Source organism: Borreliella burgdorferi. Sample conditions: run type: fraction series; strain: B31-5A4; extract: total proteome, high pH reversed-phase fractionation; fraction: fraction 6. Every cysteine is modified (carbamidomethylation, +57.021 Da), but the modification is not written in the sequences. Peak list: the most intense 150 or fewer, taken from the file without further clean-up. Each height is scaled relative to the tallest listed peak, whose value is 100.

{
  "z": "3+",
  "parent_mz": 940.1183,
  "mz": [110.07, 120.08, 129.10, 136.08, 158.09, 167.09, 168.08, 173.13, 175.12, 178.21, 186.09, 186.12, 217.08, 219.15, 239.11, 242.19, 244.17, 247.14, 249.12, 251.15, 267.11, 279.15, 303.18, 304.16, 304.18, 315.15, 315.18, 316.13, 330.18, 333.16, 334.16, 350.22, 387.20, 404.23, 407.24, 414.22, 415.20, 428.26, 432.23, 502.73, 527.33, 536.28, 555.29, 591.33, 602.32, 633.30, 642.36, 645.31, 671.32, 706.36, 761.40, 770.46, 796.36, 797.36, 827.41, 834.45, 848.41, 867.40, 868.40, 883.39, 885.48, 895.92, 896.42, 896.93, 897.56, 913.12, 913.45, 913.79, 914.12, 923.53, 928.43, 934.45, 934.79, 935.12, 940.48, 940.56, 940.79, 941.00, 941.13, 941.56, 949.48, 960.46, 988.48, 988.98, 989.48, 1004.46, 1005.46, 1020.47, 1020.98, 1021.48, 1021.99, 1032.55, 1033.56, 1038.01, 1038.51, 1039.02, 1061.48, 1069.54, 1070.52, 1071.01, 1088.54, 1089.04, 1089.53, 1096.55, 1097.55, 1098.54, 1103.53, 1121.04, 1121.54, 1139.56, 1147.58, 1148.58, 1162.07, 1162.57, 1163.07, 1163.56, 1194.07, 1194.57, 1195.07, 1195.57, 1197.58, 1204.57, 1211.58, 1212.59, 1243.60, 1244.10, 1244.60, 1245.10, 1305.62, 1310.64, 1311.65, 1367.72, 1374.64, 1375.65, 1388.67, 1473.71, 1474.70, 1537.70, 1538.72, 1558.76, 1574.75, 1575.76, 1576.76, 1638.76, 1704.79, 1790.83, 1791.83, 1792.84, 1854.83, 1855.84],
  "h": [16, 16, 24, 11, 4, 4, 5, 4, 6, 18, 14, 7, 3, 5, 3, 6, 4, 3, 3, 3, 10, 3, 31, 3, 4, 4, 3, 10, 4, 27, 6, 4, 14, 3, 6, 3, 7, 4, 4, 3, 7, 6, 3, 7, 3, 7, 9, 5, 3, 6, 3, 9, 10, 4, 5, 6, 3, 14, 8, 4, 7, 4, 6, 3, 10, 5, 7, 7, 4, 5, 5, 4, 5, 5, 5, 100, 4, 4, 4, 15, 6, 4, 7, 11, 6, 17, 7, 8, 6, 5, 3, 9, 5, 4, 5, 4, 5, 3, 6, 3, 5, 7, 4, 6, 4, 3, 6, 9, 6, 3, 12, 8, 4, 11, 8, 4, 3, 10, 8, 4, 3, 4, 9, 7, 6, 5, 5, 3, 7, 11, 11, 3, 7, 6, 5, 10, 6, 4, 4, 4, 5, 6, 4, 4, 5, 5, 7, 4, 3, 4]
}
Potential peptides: {"QGFVFTVGKSETYYDFDKDVIGM[+15.9949]R": 0.99}
Modifications: oxidation on M23; Calculated monoisotopic mass: 2817.3320 Da; Measured neutral mass: 2817.333 Da; Order taken from the database: Q1-G2, F5-V7, G8-K9, S10-E11, V20-M23
Peak labels:
  120.08 immonium F
  136.08 immonium Y
  158.09 a2
  168.08 b2-H2O
  175.12 y1
  186.09 b2
  304.16 internal GFV
  315.15 b3-H2O
  315.18 y3-CH4SO
  316.13 b3-NH3
  333.16 b3
  334.16 b3 13C
  404.23 a4
  414.22 b4-H2O
  415.20 b4-NH3
  428.26 y4-CH4SO
  432.23 b4
  527.33 y5-CH4SO
  591.33 y5
  642.36 y6-CH4SO
  706.36 y6
  761.40 b7-H2O
  770.46 y7-CH4SO
  834.45 y7
  885.48 y8-CH4SO
  934.45 precursor-NH3³⁺
  934.79 precursor-NH3³⁺ 13C
  935.12 precursor-NH3³⁺ 13C2
  949.48 y8
  988.48 y17-CH4SO²⁺
  988.98 y17-CH4SO²⁺ 13C
  989.48 y17-CH4SO²⁺ 13C2
  1020.47 y17²⁺
  1020.98 y17²⁺ 13C
  1021.48 y17²⁺ 13C2
  1021.99 y17²⁺ 13C3
  1032.55 y9-CH4SO
  1033.56 y9-CH4SO 13C
  1096.55 y9
  1097.55 y9 13C
  1098.54 y9 13C2
  1147.58 y10-CH4SO
  1148.58 y10-CH4SO 13C
  1162.07 y20-CH4SO²⁺
  1162.57 y20-CH4SO²⁺ 13C
  1163.07 y20-CH4SO²⁺ 13C2
  1163.56 y20-CH4SO²⁺ 13C3
  1194.07 y20²⁺
  1211.58 y10
  1212.59 y10 13C
  1243.60 y21²⁺
  1244.10 y21²⁺ 13C
  1244.60 y21²⁺ 13C2
  1245.10 y21²⁺ 13C3
  1310.64 y11-CH4SO
  1311.65 y11-CH4SO 13C
  1374.64 y11
  1375.65 y11 13C
  1473.71 y12-CH4SO
  1474.70 y12-CH4SO 13C
  1537.70 y12
  1538.72 y12 13C
  1574.75 y13-CH4SO
  1575.76 y13-CH4SO 13C
  1576.76 y13-CH4SO 13C2
  1638.76 y13
  1704.79 b15-H2O
  1790.83 y15-CH4SO
  1791.83 y15-CH4SO 13C
  1792.84 y15-CH4SO 13C2
  1854.83 y15
  1855.84 y15 13C